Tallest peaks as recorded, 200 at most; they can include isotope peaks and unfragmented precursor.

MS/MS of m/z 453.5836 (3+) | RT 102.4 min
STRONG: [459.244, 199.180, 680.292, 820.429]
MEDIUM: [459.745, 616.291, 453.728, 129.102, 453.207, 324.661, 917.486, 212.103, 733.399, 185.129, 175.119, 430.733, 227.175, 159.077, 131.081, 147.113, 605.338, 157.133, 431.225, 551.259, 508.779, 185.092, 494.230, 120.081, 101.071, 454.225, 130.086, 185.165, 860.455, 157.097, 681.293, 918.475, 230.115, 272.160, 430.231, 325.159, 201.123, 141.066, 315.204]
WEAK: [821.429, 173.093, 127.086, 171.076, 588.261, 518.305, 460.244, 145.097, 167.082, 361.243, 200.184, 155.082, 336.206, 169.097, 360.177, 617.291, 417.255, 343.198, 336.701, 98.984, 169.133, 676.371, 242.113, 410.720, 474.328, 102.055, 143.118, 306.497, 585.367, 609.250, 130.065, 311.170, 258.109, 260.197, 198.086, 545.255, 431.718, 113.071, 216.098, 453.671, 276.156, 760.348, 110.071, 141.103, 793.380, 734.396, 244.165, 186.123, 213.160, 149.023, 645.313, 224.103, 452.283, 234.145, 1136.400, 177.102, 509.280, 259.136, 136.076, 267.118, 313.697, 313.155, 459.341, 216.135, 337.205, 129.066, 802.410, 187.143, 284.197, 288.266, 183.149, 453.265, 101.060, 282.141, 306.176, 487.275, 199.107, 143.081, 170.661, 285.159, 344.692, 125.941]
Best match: ASAIVPSGASTGK[+57.0215]R (75%)
Neutral mass: 1357.729 Da
Peak identities: 131.08 = a2, 141.07 = b2-H2O, 159.08 = b2, 175.12 = y1, 198.09 = int SGA-H2O, 212.10 = b3-H2O, 216.10 = int SGA, 224.10 = int PSG-H2O, 230.12 = b3, 242.11 = int PSG, 272.16 = int SAI, 284.20 = int AIV, 315.20 = a4, 343.20 = b4, 410.72 = y8²⁺, 417.26 = y3, 431.23 = int STGK[+57.0215], 459.24 = y9²⁺, 459.75 = y9²⁺ 13C, 460.24 = y9²⁺ 13C2, 508.78 = y10²⁺, 509.28 = y10²⁺ 13C, 518.31 = y4, 605.34 = y5, 676.37 = y6, 733.40 = y7, 734.40 = y7 13C, 802.41 = y8-H2O, 820.43 = y8, 821.43 = y8 13C, 917.49 = y9

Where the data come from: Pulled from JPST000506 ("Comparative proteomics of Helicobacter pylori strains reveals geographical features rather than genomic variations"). Enzyme: trypsin.